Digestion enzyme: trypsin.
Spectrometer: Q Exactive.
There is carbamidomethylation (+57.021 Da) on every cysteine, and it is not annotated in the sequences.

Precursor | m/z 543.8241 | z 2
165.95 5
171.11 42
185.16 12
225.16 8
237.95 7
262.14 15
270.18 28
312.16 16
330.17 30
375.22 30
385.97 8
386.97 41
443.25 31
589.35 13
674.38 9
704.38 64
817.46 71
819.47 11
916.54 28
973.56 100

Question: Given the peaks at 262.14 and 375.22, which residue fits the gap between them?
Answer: Peak-to-peak difference 113.08; matches leucine or isoleucine (L/I), residue mass 113.08.

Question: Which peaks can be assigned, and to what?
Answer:
y2 +DK	262.14
y3 +I	375.22
y5 +TL	589.35
y6 +D	704.38
y7 +L	817.46
y8 +V	916.54
y9 +G	973.56
b2 +IG	171.11
b3 +V	270.18
internal-LDT-H2O	312.16
internal-LDT	330.17
internal-LDTL	443.25

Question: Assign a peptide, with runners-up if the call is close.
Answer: IGVLDTLIDK
Probability: 99%

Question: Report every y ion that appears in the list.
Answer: y2, y3, y5, y6, y7, y8 and y9.